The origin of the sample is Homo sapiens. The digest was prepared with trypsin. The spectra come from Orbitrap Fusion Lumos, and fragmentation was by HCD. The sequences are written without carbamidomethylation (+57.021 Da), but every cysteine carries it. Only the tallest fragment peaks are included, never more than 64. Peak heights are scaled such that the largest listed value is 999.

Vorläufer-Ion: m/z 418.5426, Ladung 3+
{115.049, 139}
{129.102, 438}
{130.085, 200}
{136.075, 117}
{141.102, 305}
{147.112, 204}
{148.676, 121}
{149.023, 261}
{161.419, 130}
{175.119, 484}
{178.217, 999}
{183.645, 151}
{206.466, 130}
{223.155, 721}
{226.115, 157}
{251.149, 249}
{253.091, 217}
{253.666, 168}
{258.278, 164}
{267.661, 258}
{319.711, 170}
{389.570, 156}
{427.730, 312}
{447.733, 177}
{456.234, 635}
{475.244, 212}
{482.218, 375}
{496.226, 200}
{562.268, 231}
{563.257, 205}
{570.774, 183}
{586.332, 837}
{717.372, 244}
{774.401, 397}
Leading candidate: LNDHGK[GG]NWR [0.99]
Molecular formula: C53H80N20O16; Calculated mass: 1252.6061 Da; Precursor mass error: -0.1 ppm; Matched intensity: 22%; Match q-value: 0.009; Measured neutral mass: 1252.606 Da; Order not fixed by the main ion series: N2-D3, N7-W8
Identified fragments:
m/z 456.234: y6 2+
m/z 175.119: y1
m/z 774.401: y5
m/z 717.372: y4
m/z 475.244: y3
m/z 570.774: y8 2+